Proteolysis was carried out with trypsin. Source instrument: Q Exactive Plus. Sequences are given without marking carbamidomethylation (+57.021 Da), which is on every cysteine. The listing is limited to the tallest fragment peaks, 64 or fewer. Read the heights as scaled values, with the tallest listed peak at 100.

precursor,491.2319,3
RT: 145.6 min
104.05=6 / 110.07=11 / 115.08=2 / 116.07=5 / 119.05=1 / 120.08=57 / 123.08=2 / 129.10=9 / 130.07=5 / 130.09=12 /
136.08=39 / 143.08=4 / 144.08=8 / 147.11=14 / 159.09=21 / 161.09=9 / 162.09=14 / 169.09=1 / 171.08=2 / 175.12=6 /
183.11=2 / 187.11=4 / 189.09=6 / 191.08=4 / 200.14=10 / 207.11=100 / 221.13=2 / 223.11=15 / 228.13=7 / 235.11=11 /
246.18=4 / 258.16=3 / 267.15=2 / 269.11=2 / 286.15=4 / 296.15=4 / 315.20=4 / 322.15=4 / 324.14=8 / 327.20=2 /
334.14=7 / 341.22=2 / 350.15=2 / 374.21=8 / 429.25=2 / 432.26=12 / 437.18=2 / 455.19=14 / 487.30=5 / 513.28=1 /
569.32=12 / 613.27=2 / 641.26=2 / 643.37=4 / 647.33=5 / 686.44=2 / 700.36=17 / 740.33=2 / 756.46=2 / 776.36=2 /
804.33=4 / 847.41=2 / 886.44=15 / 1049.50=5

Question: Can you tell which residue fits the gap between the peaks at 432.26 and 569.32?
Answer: That is a gap of 137.06, so it matches histidine (H) (residue mass 137.06).

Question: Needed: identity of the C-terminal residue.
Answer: Lysine, i.e. K.

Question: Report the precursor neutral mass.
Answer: From (m/z − 1.00728) × 3 we get 1470.674 Da.

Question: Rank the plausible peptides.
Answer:
* SFTSYWMHWVK: 99%

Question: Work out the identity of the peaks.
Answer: 147.11 y1 | 246.18 y2 | 432.26 y3 | 569.32 y4 | 700.36 y5 | 886.44 y6 | 1049.50 y7 | 235.11 b2 | 129.10 y1-H2O | 130.09 y1-NH3 | 207.11 a2 | 161.09 internal TS-CO | 171.08 internal TS-H2O | 189.09 internal TS | 258.16 internal WV-CO | 269.11 internal MH | 286.15 internal WV | 296.15 internal HW-CO | 322.15 internal YW-CO | 324.14 internal HW | 350.15 internal YW | 437.18 internal SYW | 455.19 internal WMH | 641.26 internal WMHW | 104.05 immonium M | 110.07 immonium H | 120.08 immonium F | 136.08 immonium Y | 159.09 immonium W

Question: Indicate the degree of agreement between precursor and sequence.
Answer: Against the calculated m/z of 491.2324, the error is -1.1 ppm.

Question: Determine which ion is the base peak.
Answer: m/z 207.11 corresponds to a2, i.e. the first 2 residues (SF), charge 1+, minus CO.

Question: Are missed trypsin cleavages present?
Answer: Missed cleavages: none.

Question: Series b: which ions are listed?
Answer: b2.